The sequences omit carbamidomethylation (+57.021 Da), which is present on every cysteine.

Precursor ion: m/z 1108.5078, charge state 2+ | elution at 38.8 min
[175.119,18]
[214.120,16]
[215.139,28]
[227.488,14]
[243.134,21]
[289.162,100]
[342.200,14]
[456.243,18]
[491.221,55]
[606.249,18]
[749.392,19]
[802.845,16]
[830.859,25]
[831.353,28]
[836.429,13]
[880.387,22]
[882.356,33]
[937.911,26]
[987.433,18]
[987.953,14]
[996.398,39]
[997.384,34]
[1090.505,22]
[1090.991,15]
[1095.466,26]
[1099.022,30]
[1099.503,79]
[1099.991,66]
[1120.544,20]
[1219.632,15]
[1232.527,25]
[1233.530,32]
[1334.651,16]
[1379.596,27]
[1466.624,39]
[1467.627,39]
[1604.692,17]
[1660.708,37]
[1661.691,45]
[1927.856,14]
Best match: EIVNVGHSFHVNFEDSDNR isolated at M+1
Probability correct: 75%
Other possibilities: EIVNVGHSFHVN[Deamidated]FEDSDNR (10%); none of these (15%)
Measured neutral mass: 2215.001 Da (M+1 peak)
Identified fragments under the best match: y2 = 289.16, precursor-NH3^2 = 1099.50, y4 = 491.22, y8 = 996.40, y12 13C = 1467.63, y12 = 1466.62, y14 = 1660.71, y7 = 882.36, y10 13C = 1233.53, precursor-H2O^2 = 1099.02, a2 = 215.14, y11 = 1379.60, y9 = 1095.47, y14^2 = 830.86, y10 = 1232.53, y15^2 = 880.39, b2 = 243.13, b10 = 1120.54, b7 = 749.39, y1 = 175.12, y5 = 606.25, b4 = 456.24, int(VN) = 214.12, b11 = 1219.63, b3 = 342.20, b8 = 836.43

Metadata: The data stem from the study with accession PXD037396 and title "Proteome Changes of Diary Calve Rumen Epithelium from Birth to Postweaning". The sample was taken from Bos taurus. Proteins were cut into peptides with trypsin. The mass spectrometer used was Q Exactive HF, with HCD as the fragmentation method.